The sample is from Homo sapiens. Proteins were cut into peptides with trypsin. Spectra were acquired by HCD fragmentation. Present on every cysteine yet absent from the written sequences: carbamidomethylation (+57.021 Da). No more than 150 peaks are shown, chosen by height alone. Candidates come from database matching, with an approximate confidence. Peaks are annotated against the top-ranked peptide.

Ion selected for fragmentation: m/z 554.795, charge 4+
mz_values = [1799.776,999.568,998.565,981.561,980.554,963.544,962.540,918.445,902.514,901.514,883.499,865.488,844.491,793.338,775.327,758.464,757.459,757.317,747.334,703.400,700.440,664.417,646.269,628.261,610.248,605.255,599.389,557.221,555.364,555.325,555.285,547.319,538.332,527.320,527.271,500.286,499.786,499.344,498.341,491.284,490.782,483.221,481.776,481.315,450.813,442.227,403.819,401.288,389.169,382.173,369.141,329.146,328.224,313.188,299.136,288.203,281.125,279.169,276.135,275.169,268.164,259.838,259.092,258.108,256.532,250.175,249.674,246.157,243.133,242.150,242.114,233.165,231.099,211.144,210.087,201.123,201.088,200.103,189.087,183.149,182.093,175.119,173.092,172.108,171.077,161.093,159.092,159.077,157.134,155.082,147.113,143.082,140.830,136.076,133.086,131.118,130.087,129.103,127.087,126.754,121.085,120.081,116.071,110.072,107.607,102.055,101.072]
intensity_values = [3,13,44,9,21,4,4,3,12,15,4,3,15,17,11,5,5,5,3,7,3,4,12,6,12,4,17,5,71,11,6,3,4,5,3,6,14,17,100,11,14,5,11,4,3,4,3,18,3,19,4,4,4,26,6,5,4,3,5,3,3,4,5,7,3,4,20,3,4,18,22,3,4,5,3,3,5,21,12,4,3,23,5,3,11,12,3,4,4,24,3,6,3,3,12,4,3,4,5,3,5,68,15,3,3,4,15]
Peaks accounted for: 175.119 = y1; 288.203 = y2; 401.288 = y3; 498.341 = y4; 249.674 = y4^2; 599.389 = y5; 700.440 = y6; 757.459 = y7; 844.491 = y8; 901.514 = y9; 998.565 = y10; 499.786 = y10^2; 189.087 = b2; 389.169 = b4; 646.269 = b7; 793.338 = b8; 481.315 = y4-NH3; 883.499 = y9-H2O; 980.554 = y10-H2O; 490.782 = y10-H2O^2; 547.319 = y11-H2O^2; 171.077 = b2-H2O; 242.114 = b3-H2O; 557.221 = b6-H2O; 628.261 = b7-H2O; 775.327 = b8-H2O; 161.093 = a2; 127.087 = internal-PG-CO; 155.082 = internal-PG; 159.077 = internal-GT; 172.108 = internal-QA-CO; 173.092 = internal-TA; 183.149 = internal-LP-CO; 200.103 = internal-QA; 201.088 = internal-AE; 211.144 = internal-LP; 242.150 = internal-IQ; 258.108 = internal-AEG; 268.164 = internal-LPG; 299.136 = internal-PGSG; 313.188 = internal-IQA; 101.072 = immonium Q; 102.055 = immonium E; 120.081 = immonium F; 121.085 = immonium F isotope; 250.175 = y4^2 isotope; 491.284 = y10-H2O^2 isotope; 499.344 = y4 isotope; 500.286 = y10^2 isotope; 902.514 = y9 isotope; 981.561 = y10-H2O isotope; 999.568 = y10 isotope
Rank 1: STAEGEAFIQALPGSGTTPLLR [99%]
Molecular formula: C97H158N26O33
Theoretical neutral mass: 2215.1485 Da
Share of listed intensity explained: 69%
Bond coverage: 14 of 21
From protein: Periplakin (PPL, O60437)
Location: 566-587
Stretches of unproven order: S1-T2, A3-E4, G5-A7, I9-L12